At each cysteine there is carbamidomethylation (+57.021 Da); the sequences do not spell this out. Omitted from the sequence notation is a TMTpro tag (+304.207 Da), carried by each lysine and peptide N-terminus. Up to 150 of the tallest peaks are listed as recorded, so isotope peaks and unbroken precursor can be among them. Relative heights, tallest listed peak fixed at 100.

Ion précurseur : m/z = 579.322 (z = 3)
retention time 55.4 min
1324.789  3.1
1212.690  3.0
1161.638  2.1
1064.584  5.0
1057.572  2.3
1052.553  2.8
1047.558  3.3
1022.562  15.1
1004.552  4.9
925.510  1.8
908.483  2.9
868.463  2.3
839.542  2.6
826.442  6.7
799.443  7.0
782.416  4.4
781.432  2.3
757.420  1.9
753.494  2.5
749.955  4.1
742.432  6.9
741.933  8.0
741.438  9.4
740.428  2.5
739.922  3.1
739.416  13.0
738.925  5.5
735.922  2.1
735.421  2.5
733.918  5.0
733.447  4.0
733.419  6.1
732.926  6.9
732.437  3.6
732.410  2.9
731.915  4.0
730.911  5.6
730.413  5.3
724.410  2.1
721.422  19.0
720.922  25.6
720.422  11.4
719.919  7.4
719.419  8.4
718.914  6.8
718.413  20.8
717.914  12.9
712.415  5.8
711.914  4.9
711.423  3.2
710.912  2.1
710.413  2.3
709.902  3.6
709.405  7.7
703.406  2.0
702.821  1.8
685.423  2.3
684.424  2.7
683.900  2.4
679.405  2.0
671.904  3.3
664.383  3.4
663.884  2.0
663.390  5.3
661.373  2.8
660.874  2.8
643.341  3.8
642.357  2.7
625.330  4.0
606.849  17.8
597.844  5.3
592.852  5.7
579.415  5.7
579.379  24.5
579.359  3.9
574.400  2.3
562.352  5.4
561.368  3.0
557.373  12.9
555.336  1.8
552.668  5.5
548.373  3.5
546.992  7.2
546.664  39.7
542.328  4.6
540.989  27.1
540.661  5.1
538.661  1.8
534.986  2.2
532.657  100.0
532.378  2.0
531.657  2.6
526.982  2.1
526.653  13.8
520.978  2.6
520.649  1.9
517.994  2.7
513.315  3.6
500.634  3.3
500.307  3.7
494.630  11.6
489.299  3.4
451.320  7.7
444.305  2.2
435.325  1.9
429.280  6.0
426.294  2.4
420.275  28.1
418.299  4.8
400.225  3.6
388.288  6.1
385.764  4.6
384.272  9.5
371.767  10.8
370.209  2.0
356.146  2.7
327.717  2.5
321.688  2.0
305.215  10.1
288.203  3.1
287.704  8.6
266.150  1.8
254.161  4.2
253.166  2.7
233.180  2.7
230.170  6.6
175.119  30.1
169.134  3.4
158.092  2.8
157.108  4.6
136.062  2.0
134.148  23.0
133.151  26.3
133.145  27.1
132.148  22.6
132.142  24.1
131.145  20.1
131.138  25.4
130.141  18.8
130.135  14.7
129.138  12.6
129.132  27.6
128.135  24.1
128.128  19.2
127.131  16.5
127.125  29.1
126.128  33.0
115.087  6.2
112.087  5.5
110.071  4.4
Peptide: LRPVS(ph)PEEIRR (0.99)
Modified residues: phosphorylation on S5; Chemical formula: C66[13C]7H128N21[15N]2O23P; Calculated mass: 1734.9467 Da; Matched intensity: 46%; Backbone bonds with an ion: 6 of 10; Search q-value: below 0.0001; Protein match: Protein spire homolog 1 (SPIRE1, Q08AE8); Neutral mass: 1734.944 Da
Assignments: {"175.12": "y1+", "444.31": "y3+", "799.44": "y6+", "400.23": "y6++", "418.30": "b1+", "574.40": "b2+", "287.70": "b2++", "385.76": "b4++", "781.43": "b10++", "157.11": "y1-H2O+", "158.09": "y1-NH3+", "426.29": "y3-H2O+", "555.34": "y4-H2O+", "782.42": "y6-NH3+", "868.46": "y7-H3PO4+", "1064.58": "y9-H3PO4+", "557.37": "b2-NH3+", "327.72": "b3-NH3++", "753.49": "b4-NH3+", "839.54": "b5-H3PO4+", "420.28": "b5-H3PO4++", "597.84": "b8-H3PO4++", "732.44": "b10-H3PO4++", "546.66": "p-H3PO4+++", "356.15": "internal PEE", "625.33": "internal PEEIR", "112.09": "imm. R-NH3", "305.22": "whole tag", "126.13": "tag reporter", "127.13": "tag reporter", "127.13": "tag reporter", "128.13": "tag reporter", "128.14": "tag reporter", "129.13": "tag reporter", "129.14": "tag reporter", "130.14": "tag reporter", "130.14": "tag reporter", "131.14": "tag reporter", "131.15": "tag reporter", "132.14": "tag reporter", "132.15": "tag reporter", "133.15": "tag reporter", "133.15": "tag reporter", "134.15": "tag reporter", "288.20": "b2++ isotope"}

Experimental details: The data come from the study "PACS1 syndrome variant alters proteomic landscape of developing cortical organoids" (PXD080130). The sample comes from Homo sapiens. Digestion of the proteins employed trypsin. How were the spectra acquired? On Orbitrap Fusion Lumos, using HCD.